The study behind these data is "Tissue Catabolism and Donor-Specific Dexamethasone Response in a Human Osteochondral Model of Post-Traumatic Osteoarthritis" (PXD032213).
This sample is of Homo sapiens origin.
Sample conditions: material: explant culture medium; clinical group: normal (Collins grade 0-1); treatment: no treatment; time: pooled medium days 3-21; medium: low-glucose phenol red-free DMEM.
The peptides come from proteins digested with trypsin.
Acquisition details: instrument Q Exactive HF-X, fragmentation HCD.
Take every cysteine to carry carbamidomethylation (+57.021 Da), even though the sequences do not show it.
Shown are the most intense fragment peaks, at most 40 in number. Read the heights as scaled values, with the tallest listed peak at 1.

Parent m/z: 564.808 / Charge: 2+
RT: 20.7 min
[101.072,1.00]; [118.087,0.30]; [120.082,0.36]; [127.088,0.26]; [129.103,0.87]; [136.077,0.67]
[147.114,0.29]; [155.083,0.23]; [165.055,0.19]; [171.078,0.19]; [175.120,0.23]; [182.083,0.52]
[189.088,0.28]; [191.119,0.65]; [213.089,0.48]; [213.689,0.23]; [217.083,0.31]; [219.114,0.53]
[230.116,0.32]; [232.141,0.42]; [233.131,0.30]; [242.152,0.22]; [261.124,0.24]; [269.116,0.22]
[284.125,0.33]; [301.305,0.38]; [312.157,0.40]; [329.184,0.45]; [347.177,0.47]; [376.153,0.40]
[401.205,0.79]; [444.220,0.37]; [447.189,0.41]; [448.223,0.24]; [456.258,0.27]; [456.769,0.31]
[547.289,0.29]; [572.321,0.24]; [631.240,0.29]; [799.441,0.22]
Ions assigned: y1 (175.120); y2 (232.141); y3 (347.177); y4 (444.220); y5 (572.321); y8 (799.441); y9++ (456.769); b2 (217.083); b3-H2O (312.157); a2 (189.088); LGA internal (242.152)
What it could be:
#1 SELGAVKPDGR | confident
Monoisotopic mass: 1127.5935 Da
Matched intensity: 23%
Bond coverage: 7 of 10
Source protein: Xylosyltransferase 1 (XYLT1, Q86Y38)
Residues: 947-957
Species: Homo sapiens
Observed mass: 1127.601 Da
Order taken from the database: S1-E2, G4-V6